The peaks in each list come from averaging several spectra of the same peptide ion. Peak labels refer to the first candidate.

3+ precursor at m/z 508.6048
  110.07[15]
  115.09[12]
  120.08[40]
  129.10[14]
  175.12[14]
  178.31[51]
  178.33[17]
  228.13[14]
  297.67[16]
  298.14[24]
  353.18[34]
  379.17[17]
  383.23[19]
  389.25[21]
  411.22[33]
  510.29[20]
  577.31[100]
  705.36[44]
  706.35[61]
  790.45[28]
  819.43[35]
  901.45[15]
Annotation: 175.12 [y1] | 389.25 [y3] | 706.35 [y6] | 819.43 [y7] | 379.17 [b4] | 577.31 [b6] | 705.36 [b7] | 353.18 [b7(2+)] | 228.13 [int. VQ] | 110.07 [imm. H]
Call: PGHSVVQIEGMLTR (prob. 90%)
Modifications: none; Elemental formula: C65H110N20O20S; Theoretical neutral mass: 1522.7926 Da; Matched intensity: 55%; Cleavages seen: 6 of 13; Protein: Glycine dehydrogenase (decarboxylating) (gcvP, P33195); Protein positions: 735-748; Species: Escherichia coli

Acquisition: The sample was taken from Escherichia coli. Ion dissociation was performed by HCD.